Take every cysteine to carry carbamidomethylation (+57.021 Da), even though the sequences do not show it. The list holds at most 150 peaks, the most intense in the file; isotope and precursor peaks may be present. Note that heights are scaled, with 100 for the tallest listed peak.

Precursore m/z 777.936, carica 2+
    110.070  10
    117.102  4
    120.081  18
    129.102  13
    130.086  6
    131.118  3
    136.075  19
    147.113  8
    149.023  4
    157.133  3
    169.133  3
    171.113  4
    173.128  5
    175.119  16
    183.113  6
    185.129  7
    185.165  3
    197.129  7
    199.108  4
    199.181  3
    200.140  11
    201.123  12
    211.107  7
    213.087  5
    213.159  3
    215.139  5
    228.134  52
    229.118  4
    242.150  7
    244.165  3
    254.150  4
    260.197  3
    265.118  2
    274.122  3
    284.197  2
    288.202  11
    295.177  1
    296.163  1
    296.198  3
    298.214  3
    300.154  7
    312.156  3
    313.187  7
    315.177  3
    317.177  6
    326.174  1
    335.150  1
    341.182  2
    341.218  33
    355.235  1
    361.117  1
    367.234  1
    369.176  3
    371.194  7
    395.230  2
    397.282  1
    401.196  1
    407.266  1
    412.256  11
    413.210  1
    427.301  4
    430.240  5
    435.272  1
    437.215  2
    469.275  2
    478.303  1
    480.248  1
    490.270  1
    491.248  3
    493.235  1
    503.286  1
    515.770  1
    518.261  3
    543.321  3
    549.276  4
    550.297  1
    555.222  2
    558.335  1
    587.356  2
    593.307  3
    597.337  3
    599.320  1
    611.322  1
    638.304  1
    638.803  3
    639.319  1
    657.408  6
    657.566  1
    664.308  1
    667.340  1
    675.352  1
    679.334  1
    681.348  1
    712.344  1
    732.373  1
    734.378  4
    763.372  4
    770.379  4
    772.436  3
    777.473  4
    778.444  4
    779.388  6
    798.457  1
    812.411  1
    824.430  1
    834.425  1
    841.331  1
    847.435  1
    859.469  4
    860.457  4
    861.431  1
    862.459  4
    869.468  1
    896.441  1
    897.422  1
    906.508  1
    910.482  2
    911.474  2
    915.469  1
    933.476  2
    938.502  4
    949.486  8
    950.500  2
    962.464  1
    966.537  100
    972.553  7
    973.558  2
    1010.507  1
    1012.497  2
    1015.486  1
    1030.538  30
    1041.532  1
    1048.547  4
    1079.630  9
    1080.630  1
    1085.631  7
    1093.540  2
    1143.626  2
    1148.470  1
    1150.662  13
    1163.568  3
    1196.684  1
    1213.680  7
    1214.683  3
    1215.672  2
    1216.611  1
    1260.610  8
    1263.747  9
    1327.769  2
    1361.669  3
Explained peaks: 175.119: y1, 288.202: y2, 734.378: y6, 862.459: y7, 933.476: y8, 1030.538: y9, 515.770: y9^2+, 1143.626: y10, 228.134: b2, 341.218: b3, 412.256: b4, 915.469: y8-H2O, 966.537: y9-CH4SO, 1150.662: y11-CH4SO, 599.320: y11-NH3^2+, 1263.747: y12-CH4SO, 211.107: b2-NH3, 395.230: b4-NH3, 200.140: a2, 298.214: int IAI, 313.187: int QIA
Candidate: VQIAIPAQGM[Oxidation]IELR - 0.99
Mods: oxidation on M10
Monoisotopic mass: 1553.8599 Da
Backbone bonds with an ion: 9 of 13
Protein match: PUR-alpha-like protein (PUR-alpha, Q9NGC4)
Protein positions: 133-146
Protein's organism: Schistosoma mansoni
Neutral mass: 1553.857 Da
Order not shown by the fragments: V1-Q2, G9-E12
Probably mixed in: NLIQIISDVKPTGR [z=2] - 430.240: y4, 469.275: b4, 558.335: y5, 657.408: y6, 772.436: y7, 859.469: y8, 972.553: y9, 1085.631: y10

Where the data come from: The sample was prepared from Schistosoma mansoni. Sample conditions: material: male head; time: adult, 45 days after mouse infection; sex: male. Proteolysis was carried out with trypsin.